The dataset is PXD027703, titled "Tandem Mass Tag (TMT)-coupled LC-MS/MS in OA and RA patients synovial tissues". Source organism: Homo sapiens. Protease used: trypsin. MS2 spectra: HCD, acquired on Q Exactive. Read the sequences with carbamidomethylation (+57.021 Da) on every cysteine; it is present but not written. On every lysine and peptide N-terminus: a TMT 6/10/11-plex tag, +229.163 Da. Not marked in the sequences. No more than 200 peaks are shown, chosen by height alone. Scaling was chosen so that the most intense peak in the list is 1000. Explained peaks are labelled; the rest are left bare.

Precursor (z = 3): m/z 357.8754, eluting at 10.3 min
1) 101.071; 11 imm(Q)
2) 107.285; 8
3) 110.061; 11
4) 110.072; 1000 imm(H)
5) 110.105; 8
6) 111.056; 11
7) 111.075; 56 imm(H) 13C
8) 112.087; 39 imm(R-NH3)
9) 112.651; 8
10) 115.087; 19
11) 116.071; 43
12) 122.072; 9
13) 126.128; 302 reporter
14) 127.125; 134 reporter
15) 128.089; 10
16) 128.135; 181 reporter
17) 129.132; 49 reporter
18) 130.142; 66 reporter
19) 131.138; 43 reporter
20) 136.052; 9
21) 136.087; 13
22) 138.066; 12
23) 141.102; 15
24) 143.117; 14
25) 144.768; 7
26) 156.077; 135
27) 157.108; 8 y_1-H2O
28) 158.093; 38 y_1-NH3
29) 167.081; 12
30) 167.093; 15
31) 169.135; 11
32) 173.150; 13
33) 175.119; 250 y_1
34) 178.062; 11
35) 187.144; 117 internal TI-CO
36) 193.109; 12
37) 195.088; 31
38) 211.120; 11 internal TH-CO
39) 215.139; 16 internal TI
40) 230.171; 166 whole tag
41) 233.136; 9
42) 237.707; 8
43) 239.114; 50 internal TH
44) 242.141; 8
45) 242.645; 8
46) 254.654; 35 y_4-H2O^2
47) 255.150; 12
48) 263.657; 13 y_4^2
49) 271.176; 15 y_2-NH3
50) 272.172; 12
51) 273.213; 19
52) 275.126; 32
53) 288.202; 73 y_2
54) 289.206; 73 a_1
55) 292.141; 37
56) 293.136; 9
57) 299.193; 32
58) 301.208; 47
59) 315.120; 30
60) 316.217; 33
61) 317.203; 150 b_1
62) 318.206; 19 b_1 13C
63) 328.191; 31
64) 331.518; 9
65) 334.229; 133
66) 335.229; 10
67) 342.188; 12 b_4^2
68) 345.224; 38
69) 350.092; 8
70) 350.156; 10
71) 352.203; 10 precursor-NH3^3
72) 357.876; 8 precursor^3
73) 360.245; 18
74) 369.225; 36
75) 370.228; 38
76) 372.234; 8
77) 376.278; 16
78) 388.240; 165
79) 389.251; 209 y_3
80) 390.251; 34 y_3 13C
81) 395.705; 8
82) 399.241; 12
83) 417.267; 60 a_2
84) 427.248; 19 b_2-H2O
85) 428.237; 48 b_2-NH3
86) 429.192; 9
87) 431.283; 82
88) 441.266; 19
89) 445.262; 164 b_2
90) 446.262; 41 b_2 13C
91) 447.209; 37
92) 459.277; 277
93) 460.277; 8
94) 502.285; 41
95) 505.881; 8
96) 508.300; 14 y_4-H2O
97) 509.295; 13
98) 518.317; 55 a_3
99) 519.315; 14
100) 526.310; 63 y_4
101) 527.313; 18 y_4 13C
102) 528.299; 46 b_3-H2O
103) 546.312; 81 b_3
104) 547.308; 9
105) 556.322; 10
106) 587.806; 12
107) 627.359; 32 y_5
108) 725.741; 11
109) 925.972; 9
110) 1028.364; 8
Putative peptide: SQTHTIR 99%
Molecular formula: C42[13C]4H79N14[15N]O14
Monoisotopic mass: 1070.6035 Da
Precursor mass error: +0.8 ppm
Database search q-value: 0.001
From protein: Proteoglycan 4 (PRG4, Q92954)
Residues: 1311-1317
Species: Homo sapiens
Precursor neutral mass: 1070.604 Da
Cleavage: one end was not made by the enzyme